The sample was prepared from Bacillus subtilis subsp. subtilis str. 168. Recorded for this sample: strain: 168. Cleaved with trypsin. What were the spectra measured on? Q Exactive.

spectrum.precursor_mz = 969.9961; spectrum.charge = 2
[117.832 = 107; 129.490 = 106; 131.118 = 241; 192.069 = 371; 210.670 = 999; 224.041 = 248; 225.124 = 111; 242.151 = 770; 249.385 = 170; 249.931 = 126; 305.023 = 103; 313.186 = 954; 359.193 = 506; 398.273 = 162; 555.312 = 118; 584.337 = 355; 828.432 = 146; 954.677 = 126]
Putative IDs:
* LQALEQAEDLPM(ox)PKPDK (90%)
Modifications: oxidation on M12
Calculated monoisotopic mass: 1937.9768 Da
Mass error: +0.4 ppm
Matched intensity: 52%
Protein: Iron-sulfur cluster assembly protein SufD (sufD, O32165)
Protein's organism: Bacillus subtilis
Precursor neutral mass: 1937.978 Da
Interpreted peaks:
b2-NH3: 225.124
b2: 242.151
b3: 313.186
y3: 359.193
b5: 555.312
y5: 584.337
y7: 828.432